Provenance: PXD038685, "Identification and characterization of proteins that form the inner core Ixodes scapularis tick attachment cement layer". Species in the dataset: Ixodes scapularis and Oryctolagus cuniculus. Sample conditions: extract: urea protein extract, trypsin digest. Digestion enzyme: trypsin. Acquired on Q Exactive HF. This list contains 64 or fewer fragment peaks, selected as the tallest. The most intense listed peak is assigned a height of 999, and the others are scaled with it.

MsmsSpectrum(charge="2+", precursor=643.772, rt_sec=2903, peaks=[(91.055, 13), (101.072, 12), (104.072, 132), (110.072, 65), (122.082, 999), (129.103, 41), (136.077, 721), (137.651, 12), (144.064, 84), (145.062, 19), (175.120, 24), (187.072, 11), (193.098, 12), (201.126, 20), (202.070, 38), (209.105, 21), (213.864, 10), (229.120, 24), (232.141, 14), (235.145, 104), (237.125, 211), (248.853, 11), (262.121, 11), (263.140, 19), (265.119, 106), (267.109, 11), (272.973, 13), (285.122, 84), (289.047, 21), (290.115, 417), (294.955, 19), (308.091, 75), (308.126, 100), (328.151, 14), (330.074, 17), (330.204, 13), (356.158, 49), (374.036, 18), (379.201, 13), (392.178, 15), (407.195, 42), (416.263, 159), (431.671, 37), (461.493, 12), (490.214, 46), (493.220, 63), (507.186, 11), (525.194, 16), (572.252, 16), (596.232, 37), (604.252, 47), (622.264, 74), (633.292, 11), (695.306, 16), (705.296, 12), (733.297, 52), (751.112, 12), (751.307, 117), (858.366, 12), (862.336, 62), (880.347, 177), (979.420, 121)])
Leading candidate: [Carbamyl]-TYVEEEHAHE, fairly confident
Share of listed intensity explained: 53%
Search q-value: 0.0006
Protein's organism: Ixodes scapularis
Measured neutral mass: 1285.529 Da
Residues the ladder does not order: H9-E10
Matched peaks: 136.077 = imm(Y) | 290.115 = b2-H2O | 880.347 = y7 | 979.420 = y8 | 751.307 = y6 | 235.145 = YV-CO internal | 308.126 = b2 | 285.122 = y2 | 622.264 = y5 | 110.072 = imm(H) | 493.220 = y4 | 862.336 = y7-H2O | 733.297 = y6-H2O | 356.158 = y3 | 604.252 = y5-H2O | 490.214 = y8²⁺ | 407.195 = b3 | 431.671 = y7-H2O²⁺ | 229.120 = VE internal | 209.105 = HA internal | 201.126 = VE-CO internal | 145.062 = b1 | 263.140 = YV internal | 379.201 = a3 | 267.109 = y2-H2O